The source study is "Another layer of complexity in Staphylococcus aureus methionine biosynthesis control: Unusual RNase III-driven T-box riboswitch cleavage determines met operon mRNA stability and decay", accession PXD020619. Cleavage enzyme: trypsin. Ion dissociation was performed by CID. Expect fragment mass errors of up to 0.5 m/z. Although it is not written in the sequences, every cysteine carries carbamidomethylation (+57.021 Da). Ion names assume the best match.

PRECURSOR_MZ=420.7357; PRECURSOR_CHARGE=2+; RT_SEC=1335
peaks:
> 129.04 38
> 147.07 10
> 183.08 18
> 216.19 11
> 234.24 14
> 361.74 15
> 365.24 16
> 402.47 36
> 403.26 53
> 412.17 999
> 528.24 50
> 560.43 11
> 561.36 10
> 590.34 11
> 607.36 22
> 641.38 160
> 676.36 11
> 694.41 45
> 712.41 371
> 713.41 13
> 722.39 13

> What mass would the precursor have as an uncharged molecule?
839.457 Da, the result of (m/z minus 1.00728) times 2.

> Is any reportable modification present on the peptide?
None.

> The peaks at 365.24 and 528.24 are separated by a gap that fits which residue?
Delta = 163.00; match: tyrosine (Y) (residue mass 163.06).

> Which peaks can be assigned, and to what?
365.24 -> y3, 528.24 -> y4, 641.38 -> y5, 712.41 -> y6, 607.36 -> b5, 129.04 -> y1-H2O, 676.36 -> b6-H2O, 412.17 -> precursor-H2O(2+), 713.41 -> y6 13C

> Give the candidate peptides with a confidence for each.
KALYMSK (99%)